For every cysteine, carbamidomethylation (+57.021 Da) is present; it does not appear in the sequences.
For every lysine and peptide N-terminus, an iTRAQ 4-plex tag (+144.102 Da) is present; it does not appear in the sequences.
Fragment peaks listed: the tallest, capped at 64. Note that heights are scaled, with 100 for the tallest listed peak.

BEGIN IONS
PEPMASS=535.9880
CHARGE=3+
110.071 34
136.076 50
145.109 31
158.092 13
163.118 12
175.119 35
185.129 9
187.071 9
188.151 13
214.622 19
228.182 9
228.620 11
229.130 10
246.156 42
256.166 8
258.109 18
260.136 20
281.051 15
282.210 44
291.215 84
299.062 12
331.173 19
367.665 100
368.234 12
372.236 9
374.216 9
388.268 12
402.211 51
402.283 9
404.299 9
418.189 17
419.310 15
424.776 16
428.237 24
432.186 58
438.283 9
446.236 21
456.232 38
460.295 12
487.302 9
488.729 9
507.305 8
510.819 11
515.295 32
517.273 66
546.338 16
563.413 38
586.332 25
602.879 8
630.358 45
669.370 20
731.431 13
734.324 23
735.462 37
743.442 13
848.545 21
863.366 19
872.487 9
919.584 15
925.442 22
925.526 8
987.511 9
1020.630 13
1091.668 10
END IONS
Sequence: DAALATALGDKK 99%
Molecular formula: C62[13C]9H124N17[15N]3O21; Calculated monoisotopic mass: 1604.9463 Da; Backbone bonds with an ion: 10 of 11; Source protein: Lamin-B1 (Lmnb1, P14733); Residues: 147-158; Residues the ladder does not order: G9-D10
Peak labels: y1 at 291.215; y2 at 563.413; y2++ at 282.210; y4 at 735.462; y4++ at 368.234; y5 at 848.545; y5++ at 424.776; y6 at 919.584; y6++ at 460.295; y7 at 1020.630; y7++ at 510.819; y8 at 1091.668; y8++ at 546.338; y9++ at 602.879; b1 at 260.136; b2 at 331.173; b3 at 402.211; b4 at 515.295; b5 at 586.332; b6-H2O at 669.370; a3 at 374.216; a4 at 487.302; internal-AAL at 256.166; cleaved tag at 145.109

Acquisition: The sample was prepared from Mus musculus. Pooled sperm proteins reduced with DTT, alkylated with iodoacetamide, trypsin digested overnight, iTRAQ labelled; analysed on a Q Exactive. Proteins were subjected to digestion with trypsin. Acquisition was done on Q Exactive.